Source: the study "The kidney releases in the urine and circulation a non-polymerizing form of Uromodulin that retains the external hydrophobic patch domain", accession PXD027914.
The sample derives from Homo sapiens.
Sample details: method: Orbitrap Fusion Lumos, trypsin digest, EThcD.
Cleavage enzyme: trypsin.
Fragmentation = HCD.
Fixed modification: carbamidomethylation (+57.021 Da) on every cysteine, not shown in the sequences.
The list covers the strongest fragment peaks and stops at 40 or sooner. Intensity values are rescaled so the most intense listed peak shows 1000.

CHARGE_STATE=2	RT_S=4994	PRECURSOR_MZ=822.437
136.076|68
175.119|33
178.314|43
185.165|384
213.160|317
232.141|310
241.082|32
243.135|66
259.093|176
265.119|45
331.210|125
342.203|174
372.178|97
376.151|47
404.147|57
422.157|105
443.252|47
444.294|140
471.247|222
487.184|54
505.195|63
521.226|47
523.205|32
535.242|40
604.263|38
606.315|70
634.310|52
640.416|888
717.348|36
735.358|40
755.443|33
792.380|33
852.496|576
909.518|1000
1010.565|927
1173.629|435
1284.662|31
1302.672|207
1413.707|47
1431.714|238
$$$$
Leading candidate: VIEEYTGPDPVLVGR
P(correct): 99%
Other contenders: none found
Theoretical neutral mass: 1642.8566 Da | Backbone bonds with an ion: 12 of 14 | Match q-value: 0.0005 | Neutral mass: 1642.859 Da | Peptide ends: one end was not made by the enzyme
Ions assigned:
- 909.518: y_9
- 1010.565: y_10
- 640.416: y_6
- 852.496: y_8
- 1173.629: y_11
- 185.165: a_2
- 213.160: b_2
- 232.141: y_2
- 1431.714: y_13
- 471.247: b_4
- 1302.672: y_12
- 259.093: int. EE
- 342.203: b_3
- 444.294: y_4
- 331.210: y_3
- 422.157: int. EEY
- 372.178: int. IEE
- 606.315: a_5
- 136.076: imm Y
- 243.135: int. IE
- 404.147: int. EEY-H2O
- 634.310: b_5
- 1413.707: y_13-H2O
- 443.252: a_4
- 265.119: int. YT
- 535.242: int. IEEY
- 735.358: b_6
- 717.348: b_6-H2O
- 175.119: y_1
- 755.443: y_7
- 792.380: b_7
- 523.205: int. EEYT
- 241.082: int. EE-H2O
- 1284.662: y_12-H2O